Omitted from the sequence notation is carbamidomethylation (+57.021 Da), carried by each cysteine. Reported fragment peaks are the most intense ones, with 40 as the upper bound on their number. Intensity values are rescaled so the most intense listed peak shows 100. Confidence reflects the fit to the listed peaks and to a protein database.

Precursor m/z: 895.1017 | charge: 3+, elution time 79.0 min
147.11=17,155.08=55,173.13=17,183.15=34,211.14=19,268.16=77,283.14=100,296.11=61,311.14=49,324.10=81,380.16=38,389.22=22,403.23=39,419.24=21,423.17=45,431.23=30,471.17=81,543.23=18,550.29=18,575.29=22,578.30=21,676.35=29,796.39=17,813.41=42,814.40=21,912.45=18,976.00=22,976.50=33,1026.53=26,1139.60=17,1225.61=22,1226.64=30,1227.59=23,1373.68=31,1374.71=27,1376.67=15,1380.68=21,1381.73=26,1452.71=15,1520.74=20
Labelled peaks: 147.11 = y_1, 389.22 = y_3, 575.29 = y_4, 676.35 = y_5, 813.41 = y_6, 912.45 = y_7, 1139.60 = y_9, 1226.64 = y_10, 1373.68 = y_11, 1520.74 = y_12, 976.00 = y_16++, 311.14 = b_2, 471.17 = b_3, 283.14 = a_2, 268.16 = internal PGL, 423.17 = internal CYV, 578.30 = internal PGLYF, 976.50 = y_16++ isotope
Proposed peptides: {"FYCYVPGLYFFSLNVHTWNQK": 0.99}
Modifications: only the fixed ones; Molecular formula: C131H175N29O31S; Calculated mass: 2682.2730 Da; Precursor error: +3.8 ppm; Backbone bonds with an ion: 13 of 20; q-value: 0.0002; From protein: Complement C1q tumor necrosis factor-related protein 1 (C1QTNF1, Q9BXJ1); Precursor neutral mass: 2682.283 Da

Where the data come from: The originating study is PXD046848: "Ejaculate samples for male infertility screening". The sample was obtained from Homo sapiens. Ejaculate split; centrifugation separated seminal plasma and PBS-washed spermatozoa. SDS lysis, 1D-gel concentration, in-gel trypsin digestion. Nano-LC (Ultimate 3000) on a Q Exactive HF Orbitrap, label-free shotgun. The protein sample was treated with trypsin for digestion. Recorded on Q Exactive HF.